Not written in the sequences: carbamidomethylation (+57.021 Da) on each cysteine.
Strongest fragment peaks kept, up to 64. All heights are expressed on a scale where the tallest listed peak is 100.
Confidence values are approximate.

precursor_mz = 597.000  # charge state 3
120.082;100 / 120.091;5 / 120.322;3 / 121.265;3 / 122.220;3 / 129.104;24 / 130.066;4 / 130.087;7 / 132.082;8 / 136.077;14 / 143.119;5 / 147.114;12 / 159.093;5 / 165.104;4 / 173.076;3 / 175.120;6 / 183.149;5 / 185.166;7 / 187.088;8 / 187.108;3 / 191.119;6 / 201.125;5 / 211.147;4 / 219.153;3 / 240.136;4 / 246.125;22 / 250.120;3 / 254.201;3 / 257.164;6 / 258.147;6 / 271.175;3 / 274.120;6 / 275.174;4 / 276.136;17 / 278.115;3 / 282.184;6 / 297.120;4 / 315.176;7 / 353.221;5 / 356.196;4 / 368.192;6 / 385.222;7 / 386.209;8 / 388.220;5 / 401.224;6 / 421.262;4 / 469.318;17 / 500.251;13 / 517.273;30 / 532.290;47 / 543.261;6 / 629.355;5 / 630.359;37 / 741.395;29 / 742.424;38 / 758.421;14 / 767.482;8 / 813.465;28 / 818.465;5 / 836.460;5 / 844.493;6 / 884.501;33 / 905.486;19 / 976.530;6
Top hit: KQFGAPLAAFQLNQQK
Probability: 99%
Elemental formula: C82H129N23O22
Monoisotopic mass: 1787.9683 Da
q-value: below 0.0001
Neutral mass: 1787.978 Da
Interpreted peaks:
y1 +K: 147.114
y2 +Q: 275.174
y4 +NQ: 517.273
y5 +L: 630.359
y6 +Q: 758.421
y7 +F: 905.486
y8 +A: 976.530
y11^2 +PLA: 629.355
b2 +KQ: 257.164
b5 +FGA: 532.290
b6^2 +P: 315.176
b7 +L: 742.424
b8 +A: 813.465
b9 +A: 884.501
y1-H2O: 129.104
y1-NH3: 130.087
y2-NH3: 258.147
y3-H2O: 385.222
y3-NH3: 386.209
y4-NH3: 500.251
y6-NH3: 741.395
b2-NH3: 240.136
int PL-CO: 183.149
int PL: 211.147
int QF: 276.136
int APL: 282.184
int APLA: 353.221
int QLN: 356.196
F immonium: 120.082

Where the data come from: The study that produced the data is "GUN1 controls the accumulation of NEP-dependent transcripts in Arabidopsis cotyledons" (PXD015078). Sample origin: Arabidopsis thaliana. Experimental condition: strain: Col-0; genotype: wild type; material: seedlings (cotyledons); treatment: lincomycin; time: 6 days after sowing; extract: soluble protein fraction. The proteins had been digested by trypsin. The measurements were made on Q Exactive.